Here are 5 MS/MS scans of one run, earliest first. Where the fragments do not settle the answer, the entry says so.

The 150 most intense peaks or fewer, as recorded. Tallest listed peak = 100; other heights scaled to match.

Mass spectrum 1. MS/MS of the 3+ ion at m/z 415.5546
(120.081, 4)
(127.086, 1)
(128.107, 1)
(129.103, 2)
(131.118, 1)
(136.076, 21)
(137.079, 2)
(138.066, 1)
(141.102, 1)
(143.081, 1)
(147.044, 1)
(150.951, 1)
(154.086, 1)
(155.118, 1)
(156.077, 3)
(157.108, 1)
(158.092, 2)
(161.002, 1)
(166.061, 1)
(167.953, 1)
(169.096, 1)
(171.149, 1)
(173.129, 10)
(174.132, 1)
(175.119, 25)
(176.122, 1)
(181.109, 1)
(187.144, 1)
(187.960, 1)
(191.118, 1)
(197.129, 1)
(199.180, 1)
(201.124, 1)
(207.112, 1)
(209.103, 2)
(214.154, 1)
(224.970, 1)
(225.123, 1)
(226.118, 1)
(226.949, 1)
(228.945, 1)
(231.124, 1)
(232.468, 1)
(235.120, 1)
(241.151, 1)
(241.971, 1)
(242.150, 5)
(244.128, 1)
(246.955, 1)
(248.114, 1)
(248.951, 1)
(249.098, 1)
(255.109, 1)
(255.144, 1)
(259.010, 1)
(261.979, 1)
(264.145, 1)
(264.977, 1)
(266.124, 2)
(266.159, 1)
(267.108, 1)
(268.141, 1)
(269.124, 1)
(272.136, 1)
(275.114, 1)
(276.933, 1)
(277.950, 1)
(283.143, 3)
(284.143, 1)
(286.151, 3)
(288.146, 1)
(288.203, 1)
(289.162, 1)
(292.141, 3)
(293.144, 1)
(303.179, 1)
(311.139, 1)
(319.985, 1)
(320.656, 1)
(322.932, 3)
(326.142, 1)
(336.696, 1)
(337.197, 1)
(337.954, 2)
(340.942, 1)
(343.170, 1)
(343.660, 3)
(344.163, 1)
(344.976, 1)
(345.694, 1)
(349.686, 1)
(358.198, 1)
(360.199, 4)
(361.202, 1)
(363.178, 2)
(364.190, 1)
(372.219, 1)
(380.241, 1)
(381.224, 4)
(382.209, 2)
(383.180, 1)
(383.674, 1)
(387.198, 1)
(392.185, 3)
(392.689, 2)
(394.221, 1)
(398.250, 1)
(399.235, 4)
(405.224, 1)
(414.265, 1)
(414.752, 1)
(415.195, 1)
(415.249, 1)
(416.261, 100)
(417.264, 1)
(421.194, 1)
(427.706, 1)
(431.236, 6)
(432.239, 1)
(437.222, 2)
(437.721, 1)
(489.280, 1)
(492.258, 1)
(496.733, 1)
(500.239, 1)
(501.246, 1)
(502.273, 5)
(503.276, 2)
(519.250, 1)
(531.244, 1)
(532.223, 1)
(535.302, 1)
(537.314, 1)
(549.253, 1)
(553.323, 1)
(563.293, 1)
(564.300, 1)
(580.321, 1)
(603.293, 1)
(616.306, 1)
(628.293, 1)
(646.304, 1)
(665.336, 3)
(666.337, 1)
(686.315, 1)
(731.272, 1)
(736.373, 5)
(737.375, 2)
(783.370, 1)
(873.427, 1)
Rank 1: SIK[+43.0058]HAYAAANR [0.85]
Theoretical neutral mass: 1243.6422 Da; Precursor error: -0.2 ppm; Share of listed intensity explained: 32%; Bonds covered: 9 of 10; From protein: Pyruvate carboxylase (PTSG_12562, F2UEH3); Location: 842-852; Species: Salpingoeca rosetta
Peak annotations: [(175.119, "y1"), (289.162, "y2"), (360.199, "y3"), (431.236, "y4"), (502.273, "y5"), (665.336, "y6"), (736.373, "y7"), (873.427, "y8"), (437.222, "y8 2+"), (201.124, "b2"), (255.144, "b4 2+"), (580.321, "b5"), (157.108, "y1-H2O"), (158.092, "y1-NH3"), (272.136, "y2-NH3"), (343.170, "y3-NH3"), (492.258, "b4-NH3"), (563.293, "b5-NH3"), (173.129, "a2"), (143.081, "internal AA"), (181.109, "internal HA-CO"), (209.103, "internal HA"), (136.076, "immonium Y"), (137.079, "immonium Y isotope"), (174.132, "a2 isotope"), (176.122, "y1 isotope"), (361.202, "y3 isotope"), (432.239, "y4 isotope"), (437.721, "y8 2+ isotope"), (503.276, "y5 isotope"), (564.300, "b5-NH3 isotope"), (666.337, "y6 isotope"), (737.375, "y7 isotope")]

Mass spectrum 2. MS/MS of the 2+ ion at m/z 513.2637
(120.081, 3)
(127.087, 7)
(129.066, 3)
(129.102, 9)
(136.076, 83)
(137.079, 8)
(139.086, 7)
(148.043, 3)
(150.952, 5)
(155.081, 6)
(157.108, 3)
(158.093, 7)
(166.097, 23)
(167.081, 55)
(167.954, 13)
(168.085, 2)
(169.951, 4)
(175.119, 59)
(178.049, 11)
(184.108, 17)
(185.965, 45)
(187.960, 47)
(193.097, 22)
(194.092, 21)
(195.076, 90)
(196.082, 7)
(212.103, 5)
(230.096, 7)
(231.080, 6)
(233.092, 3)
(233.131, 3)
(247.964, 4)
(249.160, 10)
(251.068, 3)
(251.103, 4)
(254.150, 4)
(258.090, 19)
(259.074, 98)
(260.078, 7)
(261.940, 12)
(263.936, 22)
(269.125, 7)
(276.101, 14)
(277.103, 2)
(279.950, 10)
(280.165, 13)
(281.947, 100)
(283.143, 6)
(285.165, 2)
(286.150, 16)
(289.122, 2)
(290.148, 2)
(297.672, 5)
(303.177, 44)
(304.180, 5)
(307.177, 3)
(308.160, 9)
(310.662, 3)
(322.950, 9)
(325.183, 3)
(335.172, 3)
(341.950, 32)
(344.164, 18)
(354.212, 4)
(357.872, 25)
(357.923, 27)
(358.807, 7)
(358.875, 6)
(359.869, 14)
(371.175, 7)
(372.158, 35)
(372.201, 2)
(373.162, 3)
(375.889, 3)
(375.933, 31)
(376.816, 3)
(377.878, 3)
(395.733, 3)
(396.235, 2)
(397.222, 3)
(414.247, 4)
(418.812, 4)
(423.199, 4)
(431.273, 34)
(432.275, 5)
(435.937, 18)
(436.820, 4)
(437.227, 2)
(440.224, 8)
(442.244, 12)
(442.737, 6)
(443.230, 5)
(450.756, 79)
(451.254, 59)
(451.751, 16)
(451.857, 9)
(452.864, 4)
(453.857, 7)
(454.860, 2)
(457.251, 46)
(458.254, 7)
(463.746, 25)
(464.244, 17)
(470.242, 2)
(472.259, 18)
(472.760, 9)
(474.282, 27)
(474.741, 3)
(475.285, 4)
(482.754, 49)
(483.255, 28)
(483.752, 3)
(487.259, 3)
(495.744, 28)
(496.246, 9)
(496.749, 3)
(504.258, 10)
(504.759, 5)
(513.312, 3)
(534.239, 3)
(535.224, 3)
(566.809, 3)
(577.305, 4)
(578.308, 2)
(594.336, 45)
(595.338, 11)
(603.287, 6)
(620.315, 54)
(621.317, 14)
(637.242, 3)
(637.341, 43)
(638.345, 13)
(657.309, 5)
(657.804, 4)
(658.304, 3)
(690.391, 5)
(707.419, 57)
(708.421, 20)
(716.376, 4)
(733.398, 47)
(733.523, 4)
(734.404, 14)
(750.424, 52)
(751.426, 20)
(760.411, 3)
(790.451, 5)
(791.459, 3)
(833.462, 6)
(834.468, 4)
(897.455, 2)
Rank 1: QM[+15.9949]LYK[+43.0058]QR [0.90]
Theoretical neutral mass: 1024.5124 Da; Precursor error: +0.4 ppm; Share of listed intensity explained: 35%; Bonds covered: 6 of 6; From protein: Propionyl-CoA carboxylase alpha chain, mitochondrial (PTSG_01139, F2U0X4); Location: 513-519; Species: Salpingoeca rosetta
Peak annotations: [(175.119, "y1"), (303.177, "y2"), (474.282, "y3"), (637.341, "y4"), (750.424, "y5"), (897.455, "y6"), (276.101, "b2"), (157.108, "y1-H2O"), (158.093, "y1-NH3"), (285.165, "y2-H2O"), (286.150, "y2-NH3"), (457.251, "y3-NH3"), (620.315, "y4-NH3"), (310.662, "y4-NH3 2+"), (733.398, "y5-NH3"), (833.462, "y6-CH4SO"), (212.103, "b2-CH4SO"), (258.090, "b2-H2O"), (259.074, "b2-NH3"), (371.175, "b3-H2O"), (372.158, "b3-NH3"), (534.239, "b4-H2O"), (535.224, "b4-NH3"), (504.258, "precursor-H2O 2+"), (136.076, "immonium Y"), (137.079, "immonium Y isotope"), (260.078, "b2-NH3 isotope"), (277.103, "b2 isotope"), (304.180, "y2 isotope"), (373.162, "b3-NH3 isotope"), (458.254, "y3-NH3 isotope"), (475.285, "y3 isotope"), (504.759, "precursor-H2O 2+ isotope"), (621.317, "y4-NH3 isotope"), (638.345, "y4 isotope"), (734.404, "y5-NH3 isotope"), (751.426, "y5 isotope"), (834.468, "y6-CH4SO isotope")]

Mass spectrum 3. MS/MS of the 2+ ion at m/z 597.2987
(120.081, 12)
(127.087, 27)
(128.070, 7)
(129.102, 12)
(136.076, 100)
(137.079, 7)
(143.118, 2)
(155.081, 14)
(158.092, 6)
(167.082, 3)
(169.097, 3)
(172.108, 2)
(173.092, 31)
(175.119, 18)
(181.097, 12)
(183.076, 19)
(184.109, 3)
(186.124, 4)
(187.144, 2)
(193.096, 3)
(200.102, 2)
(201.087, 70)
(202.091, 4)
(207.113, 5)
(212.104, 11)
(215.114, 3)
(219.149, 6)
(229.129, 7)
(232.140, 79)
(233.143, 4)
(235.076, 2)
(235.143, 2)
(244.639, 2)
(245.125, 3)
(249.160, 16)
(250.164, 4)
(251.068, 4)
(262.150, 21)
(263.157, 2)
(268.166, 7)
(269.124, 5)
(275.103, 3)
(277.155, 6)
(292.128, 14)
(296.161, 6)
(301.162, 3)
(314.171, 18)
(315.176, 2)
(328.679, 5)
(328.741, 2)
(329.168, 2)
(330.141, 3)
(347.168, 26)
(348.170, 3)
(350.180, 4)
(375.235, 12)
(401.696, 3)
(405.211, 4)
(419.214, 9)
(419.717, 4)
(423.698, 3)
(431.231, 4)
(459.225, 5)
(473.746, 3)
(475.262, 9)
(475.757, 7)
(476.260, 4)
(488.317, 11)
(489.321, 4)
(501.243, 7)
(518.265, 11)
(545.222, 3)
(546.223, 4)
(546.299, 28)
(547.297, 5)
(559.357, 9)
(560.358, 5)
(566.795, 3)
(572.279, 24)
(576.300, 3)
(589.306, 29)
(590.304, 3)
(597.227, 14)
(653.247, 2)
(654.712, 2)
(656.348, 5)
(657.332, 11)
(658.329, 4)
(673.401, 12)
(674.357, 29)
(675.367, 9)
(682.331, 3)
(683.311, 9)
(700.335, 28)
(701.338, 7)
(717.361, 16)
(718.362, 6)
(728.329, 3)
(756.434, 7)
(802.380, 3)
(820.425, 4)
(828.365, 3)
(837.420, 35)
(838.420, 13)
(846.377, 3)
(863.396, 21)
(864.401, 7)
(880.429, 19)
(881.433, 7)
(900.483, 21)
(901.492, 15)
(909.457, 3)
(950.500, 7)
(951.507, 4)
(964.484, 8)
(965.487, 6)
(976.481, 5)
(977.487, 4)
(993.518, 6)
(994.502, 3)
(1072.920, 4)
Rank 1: EALYQAK[+43.0058]DGR [0.90]
Theoretical neutral mass: 1192.5837 Da; Precursor error: -0.7 ppm; Share of listed intensity explained: 54%; Bonds covered: 8 of 9; From protein: Polyribonucleotide nucleotidyltransferase (pnp, A0A918UKU3); Location: 527-536; Species: Echinicola pacifica
Peak annotations: [(175.119, "y1"), (232.140, "y2"), (347.168, "y3"), (518.265, "y4"), (589.306, "y5"), (717.361, "y6"), (880.429, "y7"), (993.518, "y8"), (201.087, "b2"), (314.171, "b3"), (158.092, "y1-NH3"), (215.114, "y2-NH3"), (330.141, "y3-NH3"), (501.243, "y4-NH3"), (572.279, "y5-NH3"), (700.335, "y6-NH3"), (350.180, "y6-H2O 2+"), (863.396, "y7-NH3"), (976.481, "y8-NH3"), (183.076, "b2-H2O"), (296.161, "b3-H2O"), (459.225, "b4-H2O"), (173.092, "a2"), (172.108, "internal QA-CO"), (200.102, "internal QA"), (249.160, "internal LY-CO"), (277.155, "internal LY"), (292.128, "internal YQ"), (405.211, "internal LYQ"), (136.076, "immonium Y"), (137.079, "immonium Y isotope"), (202.091, "b2 isotope"), (233.143, "y2 isotope"), (250.164, "internal LY-CO isotope"), (315.176, "b3 isotope"), (348.170, "y3 isotope"), (590.304, "y5 isotope"), (701.338, "y6-NH3 isotope"), (718.362, "y6 isotope"), (864.401, "y7-NH3 isotope"), (881.433, "y7 isotope"), (977.487, "y8-NH3 isotope")]

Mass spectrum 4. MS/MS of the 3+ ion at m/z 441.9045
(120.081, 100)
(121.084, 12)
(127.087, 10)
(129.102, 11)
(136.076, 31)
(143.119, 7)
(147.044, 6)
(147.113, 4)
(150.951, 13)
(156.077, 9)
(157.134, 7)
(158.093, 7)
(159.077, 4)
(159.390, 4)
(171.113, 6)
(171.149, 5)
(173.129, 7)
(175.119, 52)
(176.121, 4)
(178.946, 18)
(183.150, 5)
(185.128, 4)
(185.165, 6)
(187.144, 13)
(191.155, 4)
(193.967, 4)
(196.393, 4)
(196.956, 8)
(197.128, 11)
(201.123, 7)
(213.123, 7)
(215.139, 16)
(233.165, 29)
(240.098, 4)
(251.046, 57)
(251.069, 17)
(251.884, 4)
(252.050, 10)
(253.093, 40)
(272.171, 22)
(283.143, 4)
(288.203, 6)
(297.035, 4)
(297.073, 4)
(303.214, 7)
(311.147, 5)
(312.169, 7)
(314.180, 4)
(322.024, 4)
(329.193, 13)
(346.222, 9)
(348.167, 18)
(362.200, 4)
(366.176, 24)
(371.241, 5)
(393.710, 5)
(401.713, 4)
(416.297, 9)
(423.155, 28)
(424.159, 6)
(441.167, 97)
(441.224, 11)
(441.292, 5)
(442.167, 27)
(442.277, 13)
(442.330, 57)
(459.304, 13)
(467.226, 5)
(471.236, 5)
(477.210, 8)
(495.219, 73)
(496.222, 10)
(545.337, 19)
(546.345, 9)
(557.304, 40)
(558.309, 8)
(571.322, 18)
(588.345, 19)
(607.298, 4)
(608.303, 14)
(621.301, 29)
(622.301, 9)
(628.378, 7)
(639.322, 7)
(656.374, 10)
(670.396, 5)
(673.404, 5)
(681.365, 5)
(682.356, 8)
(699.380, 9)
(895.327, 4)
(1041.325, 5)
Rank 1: HDLELQEIK[+43.0058]R [0.90]
Theoretical neutral mass: 1322.6943 Da; Precursor error: -2.0 ppm; Share of listed intensity explained: 26%; Bonds covered: 8 of 9; From protein: ATP-dependent RNA helicase RhlE (PTSG_00624, F2TX07); Location: 496-505; Species: Salpingoeca rosetta
Peak annotations: [(175.119, "y1"), (346.222, "y2"), (459.304, "y3"), (588.345, "y4"), (253.093, "b2"), (366.176, "b3"), (495.219, "b4"), (608.303, "b5"), (158.093, "y1-NH3"), (329.193, "y2-NH3"), (441.292, "y3-H2O"), (571.322, "y4-NH3"), (699.380, "y5-NH3"), (348.167, "b3-H2O"), (477.210, "b4-H2O"), (467.226, "a4"), (176.121, "y1 isotope"), (496.222, "b4 isotope")]

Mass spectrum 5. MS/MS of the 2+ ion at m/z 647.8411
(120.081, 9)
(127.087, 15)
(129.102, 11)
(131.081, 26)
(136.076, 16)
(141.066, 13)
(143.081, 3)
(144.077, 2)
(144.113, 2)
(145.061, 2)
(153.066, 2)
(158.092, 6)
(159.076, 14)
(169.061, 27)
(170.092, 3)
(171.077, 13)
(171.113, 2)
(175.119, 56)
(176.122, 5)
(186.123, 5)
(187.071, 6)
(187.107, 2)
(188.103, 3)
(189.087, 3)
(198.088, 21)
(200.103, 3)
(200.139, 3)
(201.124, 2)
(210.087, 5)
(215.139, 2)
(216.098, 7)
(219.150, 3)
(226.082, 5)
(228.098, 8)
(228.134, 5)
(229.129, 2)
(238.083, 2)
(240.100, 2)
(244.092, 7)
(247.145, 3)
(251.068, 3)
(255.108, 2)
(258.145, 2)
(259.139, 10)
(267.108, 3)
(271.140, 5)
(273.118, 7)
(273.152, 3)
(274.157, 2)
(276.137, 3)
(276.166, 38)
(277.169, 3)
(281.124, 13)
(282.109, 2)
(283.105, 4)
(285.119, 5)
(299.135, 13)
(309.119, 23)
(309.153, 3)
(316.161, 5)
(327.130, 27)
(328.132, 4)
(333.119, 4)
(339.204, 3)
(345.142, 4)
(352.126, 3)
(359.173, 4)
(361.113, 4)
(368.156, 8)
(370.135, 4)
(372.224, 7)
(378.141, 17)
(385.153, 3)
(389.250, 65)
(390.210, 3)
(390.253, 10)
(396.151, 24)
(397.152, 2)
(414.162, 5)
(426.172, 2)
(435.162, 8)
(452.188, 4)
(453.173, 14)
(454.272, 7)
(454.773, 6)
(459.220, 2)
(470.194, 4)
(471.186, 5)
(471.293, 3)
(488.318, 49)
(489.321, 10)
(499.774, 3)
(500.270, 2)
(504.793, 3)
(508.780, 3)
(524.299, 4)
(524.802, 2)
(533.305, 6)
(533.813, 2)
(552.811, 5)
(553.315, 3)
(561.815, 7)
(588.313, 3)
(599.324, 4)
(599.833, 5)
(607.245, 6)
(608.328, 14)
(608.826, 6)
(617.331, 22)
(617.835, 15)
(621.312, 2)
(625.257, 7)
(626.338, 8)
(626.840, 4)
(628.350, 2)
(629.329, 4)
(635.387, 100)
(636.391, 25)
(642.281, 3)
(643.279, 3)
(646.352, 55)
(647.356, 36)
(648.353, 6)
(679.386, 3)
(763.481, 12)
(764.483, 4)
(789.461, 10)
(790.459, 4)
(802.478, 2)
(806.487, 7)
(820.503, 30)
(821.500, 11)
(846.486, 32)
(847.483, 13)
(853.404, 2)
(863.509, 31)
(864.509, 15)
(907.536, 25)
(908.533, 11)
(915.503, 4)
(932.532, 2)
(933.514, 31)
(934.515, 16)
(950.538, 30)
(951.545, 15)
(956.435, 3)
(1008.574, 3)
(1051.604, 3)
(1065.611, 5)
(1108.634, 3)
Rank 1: none found

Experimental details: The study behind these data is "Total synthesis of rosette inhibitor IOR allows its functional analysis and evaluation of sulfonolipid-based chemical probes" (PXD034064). Photoaffinity probe (7.5 µM) labelling with UV crosslinking, then click chemistry to biotin-TAMRA. Streptavidin enrichment with on-bead trypsin/Lys-C digestion, or in-gel digestion. Nano-LC on a 50 cm C18 column, DDA on Q Exactive Plus/HF. Proteolysis was carried out with trypsin.